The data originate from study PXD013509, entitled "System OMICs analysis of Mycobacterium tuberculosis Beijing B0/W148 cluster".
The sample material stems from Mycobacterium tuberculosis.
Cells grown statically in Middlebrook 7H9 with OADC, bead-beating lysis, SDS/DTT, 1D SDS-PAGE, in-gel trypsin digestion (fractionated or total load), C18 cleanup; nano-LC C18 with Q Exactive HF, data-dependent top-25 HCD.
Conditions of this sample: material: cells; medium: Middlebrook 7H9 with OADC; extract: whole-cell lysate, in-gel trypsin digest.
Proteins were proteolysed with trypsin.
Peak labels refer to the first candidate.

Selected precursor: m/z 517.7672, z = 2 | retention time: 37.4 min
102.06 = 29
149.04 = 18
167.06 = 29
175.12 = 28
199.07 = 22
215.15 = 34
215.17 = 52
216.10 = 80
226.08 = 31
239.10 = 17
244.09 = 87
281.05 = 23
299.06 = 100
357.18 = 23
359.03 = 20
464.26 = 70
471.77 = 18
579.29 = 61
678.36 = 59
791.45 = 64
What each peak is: 175.12: y1 +R; 464.26: y4 +AAF; 579.29: y5 +D; 678.36: y6 +V; 791.45: y7 +I; 244.09: b2 +NE; 357.18: b3 +I; 226.08: b2-H2O; 216.10: a2; 102.06: immonium E
Proposed peptides:
1) NEIVDAAFR - 99%
Mods: none
Chemical formula: C45H71N13O15
Calculated mass: 1033.5193 Da
Precursor error: +0.6 ppm
Share of listed intensity explained: 62%
Bonds covered: 5 of 8
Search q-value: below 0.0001
Order not fixed by the main ion series: N1-E2, A6-F8